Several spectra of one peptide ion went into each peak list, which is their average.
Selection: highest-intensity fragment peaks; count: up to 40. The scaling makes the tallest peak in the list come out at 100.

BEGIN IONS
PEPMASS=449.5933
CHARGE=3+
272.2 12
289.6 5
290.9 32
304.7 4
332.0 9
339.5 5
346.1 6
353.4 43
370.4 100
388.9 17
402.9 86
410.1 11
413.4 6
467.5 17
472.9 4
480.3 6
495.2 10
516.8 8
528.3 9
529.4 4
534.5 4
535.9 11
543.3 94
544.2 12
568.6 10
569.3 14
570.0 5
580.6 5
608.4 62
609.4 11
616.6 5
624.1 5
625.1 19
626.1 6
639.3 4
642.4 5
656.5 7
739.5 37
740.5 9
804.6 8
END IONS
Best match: LHFPIPVPPAMK
Est. probability: 90%
Mods: none
Theoretical neutral mass: 1345.7580 Da
Intensity explained: 68%
Taxon: Schizosaccharomyces pombe
Residues the ladder does not order: L1-P4, P8-K12
What each peak is:
y5: 543.3
y5²⁺: 272.2
y6 +V: 642.4
y7 +P: 739.5
y7²⁺: 370.4
b4: 495.2
b5 +I: 608.4
b5²⁺: 304.7
b6²⁺ +P: 353.4
b7 +V: 804.6
b7²⁺: 402.9
y5 iso1: 544.2
b5 iso1: 609.4
y7 iso1: 740.5

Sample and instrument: Sampled organism(s): Schizosaccharomyces pombe. Fragmentation type: CID. Fragment masses are of low resolution, good to about 0.5 m/z.